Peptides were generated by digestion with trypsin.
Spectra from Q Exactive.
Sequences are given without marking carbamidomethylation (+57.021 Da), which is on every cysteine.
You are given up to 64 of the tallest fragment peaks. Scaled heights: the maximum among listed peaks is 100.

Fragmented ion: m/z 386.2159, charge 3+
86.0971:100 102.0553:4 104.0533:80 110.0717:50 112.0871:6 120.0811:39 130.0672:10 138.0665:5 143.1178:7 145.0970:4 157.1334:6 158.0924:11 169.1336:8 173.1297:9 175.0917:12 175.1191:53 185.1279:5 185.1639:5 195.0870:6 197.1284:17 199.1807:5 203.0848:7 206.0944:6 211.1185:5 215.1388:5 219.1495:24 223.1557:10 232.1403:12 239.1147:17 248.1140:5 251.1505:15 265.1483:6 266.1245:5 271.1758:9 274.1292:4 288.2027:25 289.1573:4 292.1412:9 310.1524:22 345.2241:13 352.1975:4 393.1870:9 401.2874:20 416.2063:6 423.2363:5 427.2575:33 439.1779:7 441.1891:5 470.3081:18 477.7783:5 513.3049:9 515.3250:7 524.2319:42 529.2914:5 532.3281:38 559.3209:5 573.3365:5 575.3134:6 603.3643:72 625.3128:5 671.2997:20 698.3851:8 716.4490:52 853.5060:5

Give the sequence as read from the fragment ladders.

Precursor at m/z 386.2159 and 3+, hence neutral mass 1155.626 Da.

y ions read from the C-terminal end; the starting point is water plus a proton (19.018):
y1 175.1191: +156.1013 = R
y2 288.2027: +113.0836 = L/I
y3 401.2874: +113.0847 = L/I
y4 532.3281: +131.0407 = M
y5 603.3643: +71.0362 = A
y6 716.4490: +113.0847 = L/I
y7 853.5060: +137.0570 = H
End of the y ladder to MH+: 303.13 = a gap that fits M(+15.99) + R (order open)

b ladder from the N-terminus, baseline proton = 1.007:
b2 203.0848: +202.0775 = a gap that fits A + M, or D + S, or T + T (order open)
b4 441.1891: +238.1043 = a gap that fits H + T (order open)
b6 625.3128: +184.1237 = a gap that fits A + L/I (order open)

The complement of y 853.5060 lies 101.05 from b 203.0848: T

The steps fix [gap 202.0775]THLAMLLR, where a mass stands for residues that they leave open. L = Leu or Ile.

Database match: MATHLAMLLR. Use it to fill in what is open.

202.0775 Da is MA, whose residues add up to 202.078.
The peptide's calculated mass is 1155.626 Da.

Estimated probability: 0.99
Assignments:
86.0971,L/I immonium
104.0533,M immonium
603.3643,y5
175.1191,y1
716.4490,y6
110.0717,H immonium
532.3281,y4
427.2575,y7++
288.2027,y2
310.1524,internal ATH
401.2874,y3
239.1147,internal TH
251.1505,internal HL
175.0917,a2
158.0924,y1-NH3
223.1557,internal HL-CO
292.1412,internal ATH-H2O
513.3049,y9++
271.1758,y2-NH3
203.0848,b2
157.1334,internal LA-CO
112.0871,R-NH3 immonium
853.5060,y7
477.7783,y8++
441.1891,b4
185.1279,internal LA
625.3128,b6
211.1185,internal TH-CO
423.2363,internal ATHL
352.1975,internal THL